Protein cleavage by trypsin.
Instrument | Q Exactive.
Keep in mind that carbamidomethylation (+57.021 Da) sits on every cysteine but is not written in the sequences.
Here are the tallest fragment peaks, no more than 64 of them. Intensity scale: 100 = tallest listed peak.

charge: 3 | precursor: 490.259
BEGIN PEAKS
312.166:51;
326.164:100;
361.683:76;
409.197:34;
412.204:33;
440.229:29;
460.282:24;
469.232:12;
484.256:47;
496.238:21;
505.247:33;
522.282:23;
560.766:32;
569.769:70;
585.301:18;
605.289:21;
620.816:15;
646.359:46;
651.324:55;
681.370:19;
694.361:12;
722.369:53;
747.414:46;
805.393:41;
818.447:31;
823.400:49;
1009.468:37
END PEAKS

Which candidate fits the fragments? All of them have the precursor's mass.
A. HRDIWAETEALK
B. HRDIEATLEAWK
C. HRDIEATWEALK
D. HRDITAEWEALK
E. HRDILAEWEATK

C
b and y ions that find a matching peak: 7 for A, 11 for B, 16 for C, 12 for D and 2 for E.

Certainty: 99%
Peak assignments: 326.164 is b5²⁺, 361.683 is b6²⁺, 409.197 is b3, 412.204 is b7²⁺, 460.282 is y4, 484.256 is p-H2O³⁺, 496.238 is b8-H2O²⁺, 505.247 is b8²⁺, 522.282 is b4, 560.766 is b9-H2O²⁺, 569.769 is b9²⁺, 605.289 is b10²⁺, 646.359 is y5, 651.324 is b5, 722.369 is b6, 747.414 is y6, 805.393 is b7-H2O, 818.447 is y7, 823.400 is b7, 1009.468 is b8